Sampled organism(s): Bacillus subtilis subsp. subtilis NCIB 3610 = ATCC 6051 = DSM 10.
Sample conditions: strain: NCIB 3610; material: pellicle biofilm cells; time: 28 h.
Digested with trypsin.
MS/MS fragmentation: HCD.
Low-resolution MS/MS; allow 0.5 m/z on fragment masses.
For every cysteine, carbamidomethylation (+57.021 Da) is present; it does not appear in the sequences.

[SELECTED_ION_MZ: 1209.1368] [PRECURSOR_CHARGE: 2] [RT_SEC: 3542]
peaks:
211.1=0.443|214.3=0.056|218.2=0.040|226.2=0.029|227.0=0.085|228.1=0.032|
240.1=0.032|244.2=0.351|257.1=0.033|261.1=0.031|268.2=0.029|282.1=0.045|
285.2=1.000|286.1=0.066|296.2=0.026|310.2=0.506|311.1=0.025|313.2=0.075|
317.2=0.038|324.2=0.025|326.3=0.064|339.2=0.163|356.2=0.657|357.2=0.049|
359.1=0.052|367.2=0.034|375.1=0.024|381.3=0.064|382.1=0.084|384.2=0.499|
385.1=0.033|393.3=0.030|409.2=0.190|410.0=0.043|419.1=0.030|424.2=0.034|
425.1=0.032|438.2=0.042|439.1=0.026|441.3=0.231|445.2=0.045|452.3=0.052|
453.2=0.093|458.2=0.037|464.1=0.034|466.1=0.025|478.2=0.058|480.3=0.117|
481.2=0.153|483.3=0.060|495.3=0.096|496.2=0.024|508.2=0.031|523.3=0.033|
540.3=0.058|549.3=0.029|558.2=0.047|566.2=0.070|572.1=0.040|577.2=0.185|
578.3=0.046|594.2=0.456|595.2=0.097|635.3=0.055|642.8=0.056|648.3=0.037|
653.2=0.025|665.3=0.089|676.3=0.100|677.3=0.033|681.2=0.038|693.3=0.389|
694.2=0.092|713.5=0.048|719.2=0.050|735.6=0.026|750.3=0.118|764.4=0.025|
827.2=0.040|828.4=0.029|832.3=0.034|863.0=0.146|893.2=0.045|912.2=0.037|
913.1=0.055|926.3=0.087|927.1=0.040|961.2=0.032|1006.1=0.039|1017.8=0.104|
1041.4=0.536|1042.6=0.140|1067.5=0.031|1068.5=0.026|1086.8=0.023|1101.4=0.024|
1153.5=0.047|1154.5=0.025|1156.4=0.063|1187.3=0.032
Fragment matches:
  227.0 y2-17
  244.2 y2
  257.1 a3
  268.2 b3-17
  285.2 b3
  356.2 a4
  359.1 y3
  367.2 b4-17
  384.2 b4
  385.1 b4 isotope
  441.3 y4-17
  453.2 a5
  458.2 y4
  464.1 b5-17
  481.2 b5
  566.2 a6
  572.1 y5
  577.2 b6-17
  578.3 b6-17 isotope
  594.2 b6
  595.2 b6 isotope
  665.3 a7
  676.3 b7-17
  677.3 b7-17 isotope
  693.3 b7
  694.2 b7 isotope
  719.2 y6
  750.3 y13^2+
  832.3 y7
  863.0 y15^2+
  1017.8 y18^2+
Proposed peptides:
- VANVPIVPEVDPPEELFNVDPK (0.99)
Elemental formula: C111H173N25O35
Calculated mass: 2416.2526 Da
Mass error: +2.7 ppm
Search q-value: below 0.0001
Protein's organism: Bacillus subtilis
Residues whose order the peaks leave open: V1-N3, P8-E9, V10-E15, P21-K22